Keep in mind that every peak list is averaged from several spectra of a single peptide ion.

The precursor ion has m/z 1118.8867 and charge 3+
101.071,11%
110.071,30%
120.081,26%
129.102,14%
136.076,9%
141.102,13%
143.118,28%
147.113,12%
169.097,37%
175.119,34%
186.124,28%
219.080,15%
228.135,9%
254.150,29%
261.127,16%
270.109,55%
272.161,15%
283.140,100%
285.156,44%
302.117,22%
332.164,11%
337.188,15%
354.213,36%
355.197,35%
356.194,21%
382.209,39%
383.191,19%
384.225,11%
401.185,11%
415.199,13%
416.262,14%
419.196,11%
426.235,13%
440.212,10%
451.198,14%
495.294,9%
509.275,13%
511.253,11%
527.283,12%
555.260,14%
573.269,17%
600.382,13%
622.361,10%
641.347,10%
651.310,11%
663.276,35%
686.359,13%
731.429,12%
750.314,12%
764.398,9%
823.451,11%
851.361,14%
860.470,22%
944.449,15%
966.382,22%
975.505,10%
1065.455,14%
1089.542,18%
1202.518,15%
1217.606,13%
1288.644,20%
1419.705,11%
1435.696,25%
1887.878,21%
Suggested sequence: GLN(deam)VM(ox)QN(deam)LLTAHPDVQAVFAQNDEMALGALR
Assignment confidence: likely
Other candidates: GLNVM(ox)QN(deam)LLTAHPDVQ(deam)AVFAQNDEMALGALR - long shot; GLNVM(ox)Q(deam)N(deam)LLTAHPDVQAVFAQNDEMALGALR - long shot
From protein: Ribose import binding protein RbsB (rbsB, P02925)
Position in protein: 194-224
Species: Escherichia coli
Labelled peaks, assuming the first:
y1: 175.119
Imm-H: 110.071
a2: 143.118
Imm-F: 120.081
y13: 1435.696
y8: 860.470
y12: 1288.644
y10: 1089.542
y4: 416.262
y11: 1217.606
y6: 600.382
y7: 731.429
internal PDVQA: 511.253
Imm-Q: 101.071
y9: 975.505
internal PDVQ: 440.212

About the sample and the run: The sample was prepared from Escherichia coli. Dissociation method: HCD.